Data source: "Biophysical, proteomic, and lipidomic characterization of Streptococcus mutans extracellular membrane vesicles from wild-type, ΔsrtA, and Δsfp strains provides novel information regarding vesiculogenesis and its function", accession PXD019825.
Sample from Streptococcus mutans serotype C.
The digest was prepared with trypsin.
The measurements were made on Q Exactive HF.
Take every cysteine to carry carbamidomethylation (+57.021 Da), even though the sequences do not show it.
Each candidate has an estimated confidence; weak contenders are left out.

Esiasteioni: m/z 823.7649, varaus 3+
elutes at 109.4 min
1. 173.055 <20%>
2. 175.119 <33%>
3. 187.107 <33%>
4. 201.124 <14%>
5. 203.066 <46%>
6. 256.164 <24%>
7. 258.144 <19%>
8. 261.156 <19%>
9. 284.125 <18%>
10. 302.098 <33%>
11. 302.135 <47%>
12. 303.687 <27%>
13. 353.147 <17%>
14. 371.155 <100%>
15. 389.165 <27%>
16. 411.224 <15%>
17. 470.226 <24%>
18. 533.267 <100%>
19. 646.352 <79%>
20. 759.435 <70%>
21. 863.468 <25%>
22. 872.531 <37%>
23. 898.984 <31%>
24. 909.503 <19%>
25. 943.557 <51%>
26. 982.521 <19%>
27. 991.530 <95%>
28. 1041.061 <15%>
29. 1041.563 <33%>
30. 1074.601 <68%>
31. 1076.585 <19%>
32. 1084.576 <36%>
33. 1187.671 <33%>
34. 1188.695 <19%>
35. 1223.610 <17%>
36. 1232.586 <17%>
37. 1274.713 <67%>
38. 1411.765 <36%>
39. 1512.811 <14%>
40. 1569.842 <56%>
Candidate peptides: {"SDVSVGQAGVGTHSLMALLIGTAER": 0.99}
Modifications: none
Monoisotopic mass: 2468.2693 Da
Precursor error: +1.4 ppm
Bonds covered: 17 of 24
Species: Streptococcus mutans
Neutral mass: 2468.273 Da
Order taken from the database: S1-D2, G6-Q7, G9-V10, A17-L18, G21-E24
Annotated peaks:
- 175.12: y1
- 187.11: int. VS
- 201.12: int. SL
- 203.07: b2
- 258.14: int. VGT
- 284.13: b3-H2O
- 302.14: b3
- 371.16: b4-H2O
- 389.17: b4
- 470.23: b5-H2O
- 533.27: y5
- 646.35: y6
- 759.44: y7
- 863.47: y17^2
- 898.98: y18^2
- 943.56: y9
- 982.52: y20-H2O^2
- 991.53: y20^2
- 1041.06: y21^2
- 1041.56: y21^2 iso1
- 1074.60: y10
- 1084.58: y22^2
- 1187.67: y11
- 1274.71: y12
- 1411.77: y13
- 1512.81: y14
- 1569.84: y15